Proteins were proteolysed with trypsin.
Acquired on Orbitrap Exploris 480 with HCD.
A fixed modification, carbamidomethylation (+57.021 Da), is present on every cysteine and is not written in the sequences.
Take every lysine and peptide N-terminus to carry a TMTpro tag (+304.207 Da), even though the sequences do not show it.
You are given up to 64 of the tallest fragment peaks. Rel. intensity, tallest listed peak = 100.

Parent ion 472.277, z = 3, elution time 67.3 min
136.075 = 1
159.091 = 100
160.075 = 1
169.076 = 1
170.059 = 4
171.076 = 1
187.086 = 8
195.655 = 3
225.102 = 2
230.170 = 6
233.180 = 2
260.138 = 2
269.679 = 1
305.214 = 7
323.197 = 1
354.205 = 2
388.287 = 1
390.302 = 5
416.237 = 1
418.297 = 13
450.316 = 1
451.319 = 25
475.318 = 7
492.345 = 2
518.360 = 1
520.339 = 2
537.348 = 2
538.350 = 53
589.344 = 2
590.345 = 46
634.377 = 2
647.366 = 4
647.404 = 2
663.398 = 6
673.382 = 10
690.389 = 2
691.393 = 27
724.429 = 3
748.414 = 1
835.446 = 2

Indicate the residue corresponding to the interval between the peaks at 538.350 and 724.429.
The gap comes to 186.079. The residue that fits is tryptophan (W), residue mass 186.079.

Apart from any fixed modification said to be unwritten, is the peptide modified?
No.

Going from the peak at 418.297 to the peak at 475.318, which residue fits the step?
Subtraction gives 57.021, which matches the residue mass of glycine (G) (57.021).

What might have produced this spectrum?
IGDTWSK
Reliability: 98%

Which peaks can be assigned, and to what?
159.091 is immonium W | 269.679 is y2++ | 305.214 is tag ion | 354.205 is y3-NH3++ | 390.302 is a1 | 418.297 is b1 | 451.319 is y1 | 475.318 is b2 | 520.339 is y2-H2O | 538.350 is y2 | 590.345 is b3 | 663.398 is a4 | 673.382 is b4-H2O | 691.393 is b4 | 724.429 is y3

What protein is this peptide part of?
Fibronectin (FN1, P02751), residues 242 to 248.

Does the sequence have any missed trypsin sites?
No missed sites.

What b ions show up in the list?
b1, b2, b3 and b4.